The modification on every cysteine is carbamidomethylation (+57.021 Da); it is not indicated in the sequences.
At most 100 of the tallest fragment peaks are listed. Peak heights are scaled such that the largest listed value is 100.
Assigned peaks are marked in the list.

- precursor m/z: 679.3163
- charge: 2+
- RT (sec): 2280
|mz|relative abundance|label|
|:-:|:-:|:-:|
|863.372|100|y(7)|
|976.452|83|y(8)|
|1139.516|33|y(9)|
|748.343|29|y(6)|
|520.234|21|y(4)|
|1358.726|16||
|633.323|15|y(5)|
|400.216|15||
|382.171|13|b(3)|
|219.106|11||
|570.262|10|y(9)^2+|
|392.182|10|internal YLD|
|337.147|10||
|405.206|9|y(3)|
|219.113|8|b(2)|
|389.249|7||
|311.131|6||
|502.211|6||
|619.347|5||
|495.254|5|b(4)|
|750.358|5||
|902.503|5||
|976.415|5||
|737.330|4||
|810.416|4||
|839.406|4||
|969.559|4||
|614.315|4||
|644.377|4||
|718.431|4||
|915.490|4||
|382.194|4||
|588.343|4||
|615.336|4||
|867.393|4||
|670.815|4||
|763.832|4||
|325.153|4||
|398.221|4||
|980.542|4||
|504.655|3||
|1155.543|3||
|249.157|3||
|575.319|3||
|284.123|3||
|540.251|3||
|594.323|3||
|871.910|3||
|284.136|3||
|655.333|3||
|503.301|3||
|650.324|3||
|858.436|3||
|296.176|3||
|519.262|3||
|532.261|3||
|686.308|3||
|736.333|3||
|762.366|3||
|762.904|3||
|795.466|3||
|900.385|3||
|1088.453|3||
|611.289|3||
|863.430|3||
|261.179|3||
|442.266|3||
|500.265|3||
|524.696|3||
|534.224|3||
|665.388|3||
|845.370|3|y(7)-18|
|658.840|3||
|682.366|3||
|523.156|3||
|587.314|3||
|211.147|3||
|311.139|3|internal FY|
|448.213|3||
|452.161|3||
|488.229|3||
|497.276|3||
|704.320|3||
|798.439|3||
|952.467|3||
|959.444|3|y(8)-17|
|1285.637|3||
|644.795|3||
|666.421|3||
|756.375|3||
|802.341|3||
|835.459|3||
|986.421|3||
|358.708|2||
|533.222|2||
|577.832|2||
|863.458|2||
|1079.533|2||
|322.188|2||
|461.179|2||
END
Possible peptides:
1. AFYLDDLDTER [99%]
PTMs: none
Error: -1.3 ppm
Matched intensity: 52%
Backbone bonds with an ion: 7 of 10
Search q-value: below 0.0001
Protein: Two-component receiver protein CleE (cleE, A0A0H3CCP9)
Cleavage: one end was not made by the enzyme
Order not fixed by the main ion series: A1-F2, T9-R11

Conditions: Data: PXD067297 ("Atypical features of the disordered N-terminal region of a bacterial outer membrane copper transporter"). Sample source (organism): Caulobacter vibrioides NA1000. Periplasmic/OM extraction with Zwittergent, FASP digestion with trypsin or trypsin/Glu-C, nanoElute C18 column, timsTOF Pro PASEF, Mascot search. Sample conditions: strain: NA1000; medium: PYE. enzyme=trypsin. What were the spectra measured on? timsTOF Pro.